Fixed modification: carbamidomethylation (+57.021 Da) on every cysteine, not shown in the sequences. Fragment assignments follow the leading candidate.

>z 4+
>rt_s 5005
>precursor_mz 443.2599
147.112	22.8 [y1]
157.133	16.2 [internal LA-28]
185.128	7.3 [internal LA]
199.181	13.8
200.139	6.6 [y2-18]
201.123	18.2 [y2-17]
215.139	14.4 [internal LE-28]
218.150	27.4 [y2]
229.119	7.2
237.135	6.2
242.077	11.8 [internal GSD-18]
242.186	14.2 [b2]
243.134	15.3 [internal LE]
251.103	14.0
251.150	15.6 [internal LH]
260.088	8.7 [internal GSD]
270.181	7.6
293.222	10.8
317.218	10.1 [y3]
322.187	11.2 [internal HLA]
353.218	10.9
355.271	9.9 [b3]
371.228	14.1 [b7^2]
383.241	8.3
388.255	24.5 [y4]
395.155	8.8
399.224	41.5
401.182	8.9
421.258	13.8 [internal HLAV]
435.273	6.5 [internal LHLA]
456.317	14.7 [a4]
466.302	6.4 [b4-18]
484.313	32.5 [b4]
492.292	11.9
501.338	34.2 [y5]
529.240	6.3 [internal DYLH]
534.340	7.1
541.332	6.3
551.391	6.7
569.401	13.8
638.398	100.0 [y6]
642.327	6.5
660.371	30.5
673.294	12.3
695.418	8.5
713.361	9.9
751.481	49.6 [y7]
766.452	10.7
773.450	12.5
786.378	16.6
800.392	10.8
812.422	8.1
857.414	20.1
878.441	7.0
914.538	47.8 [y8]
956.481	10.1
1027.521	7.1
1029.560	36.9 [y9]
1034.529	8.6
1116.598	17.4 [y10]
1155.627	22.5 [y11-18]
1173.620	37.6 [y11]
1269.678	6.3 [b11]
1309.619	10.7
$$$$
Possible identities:
1) LKLEIGSDYLHLAVAK [confident]
Mods: none
Chemical formula: C82H136N20O23
Share of listed intensity explained: 65%
Bonds covered: 14 of 15
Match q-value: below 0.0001
Source protein: Thioredoxin domain-containing protein (g.19013, A0A1B6F5V9)
Position in protein: 53-68
Measured neutral mass: 1769.010 Da

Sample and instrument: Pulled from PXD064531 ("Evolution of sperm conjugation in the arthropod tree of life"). Protease: trypsin. Instrument of acquisition: Orbitrap Fusion Lumos.